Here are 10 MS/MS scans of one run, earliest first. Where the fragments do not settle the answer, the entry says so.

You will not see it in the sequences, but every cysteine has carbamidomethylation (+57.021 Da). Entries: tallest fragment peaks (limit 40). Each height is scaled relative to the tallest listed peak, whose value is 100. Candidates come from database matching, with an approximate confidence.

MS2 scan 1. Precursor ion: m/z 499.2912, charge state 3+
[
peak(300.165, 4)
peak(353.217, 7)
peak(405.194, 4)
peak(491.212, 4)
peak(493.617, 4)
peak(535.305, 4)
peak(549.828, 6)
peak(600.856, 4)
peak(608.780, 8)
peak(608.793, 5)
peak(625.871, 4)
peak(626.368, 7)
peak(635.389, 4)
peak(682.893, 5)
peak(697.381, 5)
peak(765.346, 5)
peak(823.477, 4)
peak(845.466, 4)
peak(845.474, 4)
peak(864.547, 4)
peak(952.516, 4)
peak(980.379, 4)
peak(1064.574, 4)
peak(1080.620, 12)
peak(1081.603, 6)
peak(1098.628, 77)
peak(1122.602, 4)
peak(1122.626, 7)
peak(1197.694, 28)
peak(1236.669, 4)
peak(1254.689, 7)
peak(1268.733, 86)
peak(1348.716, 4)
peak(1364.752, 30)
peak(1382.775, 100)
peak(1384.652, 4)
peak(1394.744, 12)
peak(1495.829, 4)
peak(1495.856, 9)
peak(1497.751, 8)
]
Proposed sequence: LNAVPRPSKKEEK 99%
Calculated mass: 1494.8518 Da; Backbone bonds with an ion: 6 of 12; Precursor neutral mass: 1494.852 Da
Peak labels: {"y3+": 405.194, "prec-NH3+++": 493.617, "y7+": 845.474, "y9-H2O+": 1080.620, "y9-NH3+": 1081.603, "y9+": 1098.628, "y10+": 1197.694, "y11+": 1268.733, "y12+": 1382.775, "prec+": 1495.856}

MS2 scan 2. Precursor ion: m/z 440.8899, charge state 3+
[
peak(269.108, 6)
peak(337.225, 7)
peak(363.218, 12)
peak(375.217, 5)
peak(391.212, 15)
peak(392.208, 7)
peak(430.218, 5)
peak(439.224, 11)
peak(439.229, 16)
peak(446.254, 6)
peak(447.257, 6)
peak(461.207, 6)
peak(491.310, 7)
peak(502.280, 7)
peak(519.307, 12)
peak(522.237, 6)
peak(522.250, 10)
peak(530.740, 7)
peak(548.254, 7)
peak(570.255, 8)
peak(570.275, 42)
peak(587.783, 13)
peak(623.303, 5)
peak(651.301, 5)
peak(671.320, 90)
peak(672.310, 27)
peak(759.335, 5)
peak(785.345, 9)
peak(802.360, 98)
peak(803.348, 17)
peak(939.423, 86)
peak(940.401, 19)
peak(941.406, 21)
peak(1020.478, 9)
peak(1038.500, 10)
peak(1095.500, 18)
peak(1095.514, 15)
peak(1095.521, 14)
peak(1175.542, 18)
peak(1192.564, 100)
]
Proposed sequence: KPGVHMTMTYR 99%
Calculated mass: 1319.6478 Da; Backbone bonds with an ion: 8 of 10; Precursor neutral mass: 1319.648 Da
Peak labels: {"int HM": 269.108, "int PGVH": 391.212, "y3+": 439.229, "y7-H2O++": 461.207, "a5+": 491.310, "b5-NH3+": 502.280, "b5+": 519.307, "int PGVHM": 522.250, "y9++": 548.254, "y4+": 570.275, "y10-H2O++": 587.783, "int PGVHMT": 623.303, "y5+": 671.320, "y6-NH3+": 785.345, "y6+": 802.360, "y7+": 939.423, "y8-H2O+": 1020.478, "y8+": 1038.500, "y9+": 1095.514, "y10-NH3+": 1175.542, "y10+": 1192.564}

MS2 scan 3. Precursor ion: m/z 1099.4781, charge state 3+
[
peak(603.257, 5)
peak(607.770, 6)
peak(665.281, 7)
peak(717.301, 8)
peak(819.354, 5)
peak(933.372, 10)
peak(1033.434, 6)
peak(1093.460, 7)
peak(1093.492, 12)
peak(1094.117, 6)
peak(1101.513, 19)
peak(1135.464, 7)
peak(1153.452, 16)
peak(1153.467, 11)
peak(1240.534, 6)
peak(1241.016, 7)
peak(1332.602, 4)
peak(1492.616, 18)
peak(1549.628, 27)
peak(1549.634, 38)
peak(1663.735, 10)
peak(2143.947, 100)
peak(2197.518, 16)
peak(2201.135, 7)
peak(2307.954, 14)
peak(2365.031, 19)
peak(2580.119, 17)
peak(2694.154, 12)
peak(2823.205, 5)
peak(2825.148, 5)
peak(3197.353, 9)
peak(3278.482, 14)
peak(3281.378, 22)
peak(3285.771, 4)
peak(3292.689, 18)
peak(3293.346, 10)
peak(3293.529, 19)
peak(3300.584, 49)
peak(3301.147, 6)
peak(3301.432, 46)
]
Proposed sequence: VTDASQNTDGYPGGGNVIGYDNNGNMTSHPDK picked at isotope +1 60% / something unlisted 40%
Precursor neutral mass: 3295.412 Da (M+1 peak)
Peak labels: {"y11++": 607.770, "y12++": 665.281, "prec-NH3+++": 1093.460, "b11-NH3+": 1135.464, "y13+": 1492.616, "y14+": 1549.634, "y21+": 2143.947, "y25+": 2580.119, "y26+": 2694.154}

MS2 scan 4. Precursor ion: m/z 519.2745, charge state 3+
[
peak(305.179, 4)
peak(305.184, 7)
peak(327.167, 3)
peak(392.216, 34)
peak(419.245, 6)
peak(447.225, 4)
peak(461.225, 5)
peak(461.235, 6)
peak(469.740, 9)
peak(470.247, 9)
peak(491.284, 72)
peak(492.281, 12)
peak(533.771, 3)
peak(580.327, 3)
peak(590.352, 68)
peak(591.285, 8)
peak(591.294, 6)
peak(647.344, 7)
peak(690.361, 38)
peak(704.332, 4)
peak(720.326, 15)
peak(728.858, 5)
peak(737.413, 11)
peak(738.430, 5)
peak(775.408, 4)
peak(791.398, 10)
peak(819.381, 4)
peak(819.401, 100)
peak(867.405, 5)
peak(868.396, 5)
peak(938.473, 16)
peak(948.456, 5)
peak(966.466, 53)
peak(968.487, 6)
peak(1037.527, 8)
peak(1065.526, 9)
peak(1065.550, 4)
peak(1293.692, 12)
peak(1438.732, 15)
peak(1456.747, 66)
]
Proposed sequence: VYRVGDEFVVSSAK 99%
Calculated mass: 1554.8042 Da; Backbone bonds with an ion: 9 of 13; Precursor neutral mass: 1554.802 Da
Peak labels: {"y3+": 305.184, "y4+": 392.216, "b3+": 419.245, "y5+": 491.284, "y6+": 590.352, "y12++": 647.344, "b6+": 690.361, "y7+": 737.413, "b7+": 819.401, "a8+": 938.473, "b8-H2O+": 948.456, "b8+": 966.466, "b9+": 1065.526, "y12+": 1293.692, "y13-H2O+": 1438.732, "y13+": 1456.747}

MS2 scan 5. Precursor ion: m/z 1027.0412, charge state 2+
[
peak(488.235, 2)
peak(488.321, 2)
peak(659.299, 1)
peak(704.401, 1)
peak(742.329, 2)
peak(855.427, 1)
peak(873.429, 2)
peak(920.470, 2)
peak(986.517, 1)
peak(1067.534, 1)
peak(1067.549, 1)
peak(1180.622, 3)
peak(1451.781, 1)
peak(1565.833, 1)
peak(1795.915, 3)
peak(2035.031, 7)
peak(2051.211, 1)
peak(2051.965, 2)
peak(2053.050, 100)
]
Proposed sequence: SGITENGTIIFDTTDNKVK 90%
Calculated mass: 2052.0375 Da; Backbone bonds with an ion: 9 of 18; Precursor neutral mass: 2052.068 Da
Peak labels: {"b5+": 488.235, "y4+": 488.321, "b7+": 659.299, "y6+": 704.401, "b8-H2O+": 742.329, "b9-H2O+": 855.427, "b9+": 873.429, "y8+": 920.470, "b10+": 986.517, "y9+": 1067.534, "y10+": 1180.622, "y13+": 1451.781, "y14+": 1565.833, "y16+": 1795.915, "prec+": 2053.050}

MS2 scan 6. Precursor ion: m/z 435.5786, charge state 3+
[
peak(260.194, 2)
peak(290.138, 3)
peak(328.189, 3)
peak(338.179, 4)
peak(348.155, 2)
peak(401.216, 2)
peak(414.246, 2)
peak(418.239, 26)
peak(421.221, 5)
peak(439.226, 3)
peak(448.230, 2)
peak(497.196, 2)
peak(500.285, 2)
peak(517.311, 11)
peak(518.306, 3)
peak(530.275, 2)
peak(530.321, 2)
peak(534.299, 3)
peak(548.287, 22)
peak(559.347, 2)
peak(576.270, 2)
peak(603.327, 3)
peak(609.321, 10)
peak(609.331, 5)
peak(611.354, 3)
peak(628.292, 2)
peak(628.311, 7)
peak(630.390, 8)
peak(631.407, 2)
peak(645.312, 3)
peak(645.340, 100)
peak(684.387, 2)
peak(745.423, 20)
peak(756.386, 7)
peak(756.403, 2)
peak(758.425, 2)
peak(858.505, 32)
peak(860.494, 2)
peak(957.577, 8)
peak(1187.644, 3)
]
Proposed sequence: VM[Oxidation]TVLDIVKDR 99%
Calculated mass: 1303.7170 Da; Backbone bonds with an ion: 7 of 10; Precursor neutral mass: 1303.714 Da
Peak labels: {"int VLD": 328.189, "b3+": 348.155, "y3-NH3+": 401.216, "prec-CH4SO+++": 414.246, "y3+": 418.239, "y4-NH3+": 500.285, "y4+": 517.311, "y10++": 603.327, "y5+": 630.390, "y6+": 745.423, "y7+": 858.505, "y8+": 957.577, "y10-H2O+": 1187.644}

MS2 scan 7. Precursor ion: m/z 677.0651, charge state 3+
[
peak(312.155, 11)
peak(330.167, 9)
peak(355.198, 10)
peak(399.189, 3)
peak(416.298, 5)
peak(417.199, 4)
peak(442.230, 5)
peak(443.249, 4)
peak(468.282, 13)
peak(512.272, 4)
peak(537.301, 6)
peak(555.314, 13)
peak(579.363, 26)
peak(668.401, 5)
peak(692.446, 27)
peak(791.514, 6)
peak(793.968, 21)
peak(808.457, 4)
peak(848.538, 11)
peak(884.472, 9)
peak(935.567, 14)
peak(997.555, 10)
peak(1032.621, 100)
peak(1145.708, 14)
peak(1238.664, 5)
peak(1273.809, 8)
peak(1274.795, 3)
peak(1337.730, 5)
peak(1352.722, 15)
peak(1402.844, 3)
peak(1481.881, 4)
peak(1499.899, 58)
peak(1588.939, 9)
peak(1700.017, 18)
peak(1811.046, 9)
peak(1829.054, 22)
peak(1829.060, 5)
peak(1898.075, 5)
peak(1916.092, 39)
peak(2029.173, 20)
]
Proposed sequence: LSELSPEKLPSGVIYIKR 99%
Calculated mass: 2028.1619 Da; Backbone bonds with an ion: 15 of 17; Precursor neutral mass: 2028.173 Da
Peak labels: {"b3-H2O+": 312.155, "b3+": 330.167, "int PEK": 355.198, "y3+": 416.298, "int SELS": 417.199, "int SPEK": 442.230, "b4+": 443.249, "int PEKL": 468.282, "b5-H2O+": 512.272, "y4+": 579.363, "y5+": 692.446, "y6+": 791.514, "y14++": 793.968, "y7+": 848.538, "b8+": 884.472, "y8+": 935.567, "b9+": 997.555, "y9+": 1032.621, "y10+": 1145.708, "b12+": 1238.664, "y11+": 1273.809, "b13+": 1337.730, "y12+": 1402.844, "y13-H2O+": 1481.881, "y13+": 1499.899, "y15+": 1700.017, "y16-H2O+": 1811.046, "y16+": 1829.054, "y17-H2O+": 1898.075, "y17+": 1916.092, "prec+": 2029.173}

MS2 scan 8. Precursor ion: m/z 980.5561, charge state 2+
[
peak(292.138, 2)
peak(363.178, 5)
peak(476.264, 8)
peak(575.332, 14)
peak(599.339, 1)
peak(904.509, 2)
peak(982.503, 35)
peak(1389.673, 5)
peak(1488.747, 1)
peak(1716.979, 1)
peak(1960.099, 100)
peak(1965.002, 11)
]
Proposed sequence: KDEILSLEKPVIIFCR 60% / something unlisted 40%
Precursor neutral mass: 1959.098 Da
Peak labels: {"b5+": 599.339, "y7+": 904.509, "y14+": 1716.979, "prec+": 1960.099}

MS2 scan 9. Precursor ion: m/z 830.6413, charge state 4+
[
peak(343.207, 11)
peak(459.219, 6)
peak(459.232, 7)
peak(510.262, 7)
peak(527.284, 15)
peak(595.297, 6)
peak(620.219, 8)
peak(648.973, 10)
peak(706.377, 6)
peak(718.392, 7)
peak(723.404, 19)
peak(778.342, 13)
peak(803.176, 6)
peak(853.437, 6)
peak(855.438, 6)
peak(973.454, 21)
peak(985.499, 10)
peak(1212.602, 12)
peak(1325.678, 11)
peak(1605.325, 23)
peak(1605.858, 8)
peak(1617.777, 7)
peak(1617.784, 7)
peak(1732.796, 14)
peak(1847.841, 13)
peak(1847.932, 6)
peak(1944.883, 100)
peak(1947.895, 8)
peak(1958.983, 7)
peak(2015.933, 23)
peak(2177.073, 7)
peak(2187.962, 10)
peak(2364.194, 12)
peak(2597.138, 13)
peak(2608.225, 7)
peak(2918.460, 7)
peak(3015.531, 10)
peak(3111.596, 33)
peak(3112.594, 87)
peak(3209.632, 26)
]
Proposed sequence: LAVENPVFDFGDAPDDYELNNQHNYVPAR 90%
Calculated mass: 3318.5218 Da; Backbone bonds with an ion: 12 of 28; Precursor neutral mass: 3318.536 Da
Peak labels: {"y3+": 343.207, "b5-NH3+": 510.262, "b5+": 527.284, "int PDDYE": 620.219, "y16+++": 648.973, "b7-NH3+": 706.377, "b7+": 723.404, "b8-NH3+": 853.437, "b9+": 985.499, "y10+": 1212.602, "y11+": 1325.678, "y13+": 1617.777, "y14+": 1732.796, "y15+": 1847.841, "y16+": 1944.883, "y17+": 2015.933, "y19+": 2187.962, "y22+": 2597.138}

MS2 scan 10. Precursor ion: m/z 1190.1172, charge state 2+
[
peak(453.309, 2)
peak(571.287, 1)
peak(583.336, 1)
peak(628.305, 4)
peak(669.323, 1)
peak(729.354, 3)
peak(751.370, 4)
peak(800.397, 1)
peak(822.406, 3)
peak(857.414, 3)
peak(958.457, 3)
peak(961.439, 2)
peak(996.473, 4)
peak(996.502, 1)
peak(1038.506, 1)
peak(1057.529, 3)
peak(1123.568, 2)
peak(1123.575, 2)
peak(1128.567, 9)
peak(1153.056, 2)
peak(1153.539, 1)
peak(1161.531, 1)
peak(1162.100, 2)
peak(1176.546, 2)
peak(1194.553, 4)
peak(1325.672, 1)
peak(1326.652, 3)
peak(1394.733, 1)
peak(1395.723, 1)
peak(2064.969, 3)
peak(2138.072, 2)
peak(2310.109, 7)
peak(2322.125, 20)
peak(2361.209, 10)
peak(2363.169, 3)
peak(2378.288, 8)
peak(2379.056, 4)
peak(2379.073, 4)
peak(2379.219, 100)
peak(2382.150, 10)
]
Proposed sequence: QLGGSATAGLEASISTLAGSFDAVR 60% / something unlisted 40%
Precursor neutral mass: 2378.220 Da
Peak labels: {"b8-NH3+": 669.323, "y7+": 751.370, "y8+": 822.406, "b12-H2O+": 1038.506, "y11+": 1123.575, "b15-H2O+": 1325.672, "b15-NH3+": 1326.652, "y14+": 1394.733, "y23+": 2138.072, "prec+": 2379.219}

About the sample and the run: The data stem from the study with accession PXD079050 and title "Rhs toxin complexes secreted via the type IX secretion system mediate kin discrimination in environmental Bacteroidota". Sample: Chryseobacterium nematophagum. Experimental condition: material: culture supernatant (secreted proteins); genotype: wild type; time: overnight culture; extract: TCA precipitation. The peptides result from digestion with trypsin. Mass spectrometer used: timsTOF HT.